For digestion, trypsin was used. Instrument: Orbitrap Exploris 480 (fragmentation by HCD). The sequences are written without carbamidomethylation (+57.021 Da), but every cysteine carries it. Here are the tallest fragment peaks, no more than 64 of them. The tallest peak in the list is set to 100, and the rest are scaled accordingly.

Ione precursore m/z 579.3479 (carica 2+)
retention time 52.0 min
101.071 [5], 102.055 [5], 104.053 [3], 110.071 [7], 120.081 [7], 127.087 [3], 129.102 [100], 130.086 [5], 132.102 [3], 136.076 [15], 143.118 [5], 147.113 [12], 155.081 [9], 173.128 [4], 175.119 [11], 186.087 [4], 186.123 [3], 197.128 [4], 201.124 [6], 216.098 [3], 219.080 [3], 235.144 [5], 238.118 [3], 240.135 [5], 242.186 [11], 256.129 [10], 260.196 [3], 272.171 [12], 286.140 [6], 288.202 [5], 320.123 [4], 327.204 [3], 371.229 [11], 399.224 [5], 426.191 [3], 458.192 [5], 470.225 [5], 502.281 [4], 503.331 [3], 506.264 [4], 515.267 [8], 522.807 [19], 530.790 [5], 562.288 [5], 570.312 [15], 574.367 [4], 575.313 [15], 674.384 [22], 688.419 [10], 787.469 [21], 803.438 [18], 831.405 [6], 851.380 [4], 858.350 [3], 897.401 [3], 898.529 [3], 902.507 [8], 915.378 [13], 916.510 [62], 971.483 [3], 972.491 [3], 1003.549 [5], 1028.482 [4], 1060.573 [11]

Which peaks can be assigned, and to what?
916.51 -> y8+, 674.38 -> y6+, 787.47 -> y7+, 522.81 -> y9++, 575.31 -> y5+, 242.19 -> b2+, 371.23 -> b3+, 175.12 -> y1+, 102.06 -> imm(E)

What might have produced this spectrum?
1. IKEIVSALER: 99%

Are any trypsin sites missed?
1, C-terminal to K2.

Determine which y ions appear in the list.
y1, y5, y6, y7, y8 and y9.

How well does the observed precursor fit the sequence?
Calculated m/z: 579.3481; error: -0.3 ppm.